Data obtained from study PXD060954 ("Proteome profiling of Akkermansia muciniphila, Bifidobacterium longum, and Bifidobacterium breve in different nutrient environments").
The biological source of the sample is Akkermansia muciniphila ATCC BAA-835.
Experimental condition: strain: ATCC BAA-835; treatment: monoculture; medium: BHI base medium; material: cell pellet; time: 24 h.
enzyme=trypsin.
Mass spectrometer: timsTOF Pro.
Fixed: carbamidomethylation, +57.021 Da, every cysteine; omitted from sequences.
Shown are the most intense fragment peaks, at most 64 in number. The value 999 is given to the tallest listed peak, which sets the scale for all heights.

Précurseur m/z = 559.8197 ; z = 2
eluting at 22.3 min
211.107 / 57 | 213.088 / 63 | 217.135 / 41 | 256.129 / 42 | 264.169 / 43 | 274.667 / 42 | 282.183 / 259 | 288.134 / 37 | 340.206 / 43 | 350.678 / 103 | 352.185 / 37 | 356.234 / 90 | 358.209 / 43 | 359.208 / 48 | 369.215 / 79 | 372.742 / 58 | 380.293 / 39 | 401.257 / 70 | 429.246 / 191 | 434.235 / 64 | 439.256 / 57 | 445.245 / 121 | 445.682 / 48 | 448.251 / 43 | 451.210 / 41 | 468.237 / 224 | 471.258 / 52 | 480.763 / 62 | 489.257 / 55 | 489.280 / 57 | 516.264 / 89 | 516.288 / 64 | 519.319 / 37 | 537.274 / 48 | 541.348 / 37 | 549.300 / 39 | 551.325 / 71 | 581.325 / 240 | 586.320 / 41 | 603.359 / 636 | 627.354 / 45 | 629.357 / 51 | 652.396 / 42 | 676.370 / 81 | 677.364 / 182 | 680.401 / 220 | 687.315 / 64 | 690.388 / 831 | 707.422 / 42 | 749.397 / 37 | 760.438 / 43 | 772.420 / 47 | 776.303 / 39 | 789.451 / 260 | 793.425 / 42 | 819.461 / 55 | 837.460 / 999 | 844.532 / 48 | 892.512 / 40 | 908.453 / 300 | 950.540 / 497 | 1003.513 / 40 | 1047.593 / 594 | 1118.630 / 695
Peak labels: 603.36 is y5+, 690.39 is y6+ +S, 837.46 is y7+ +F, 950.54 is y8+ +I, 1047.59 is y9+ +P, 282.18 is b3+ +API, 429.25 is b4+ +F, 516.29 is b5+ +S, 489.28 is y4-NH3+, 819.46 is y7-H2O+, 264.17 is b3-H2O+, 1118.63 is precursor+, 256.13 is int(SPA), 358.21 is int(PIF), 445.25 is int(PIFS)
Sequence: APIFSPALFR - 0.50 or APLFSPALFR - 0.50
Likely interfering peptide: VLDLMTPFGK/2 at m/z 560.81, with 448.25 is y4+, 549.30 is y5+, 793.43 is y7+, 908.45 is y8+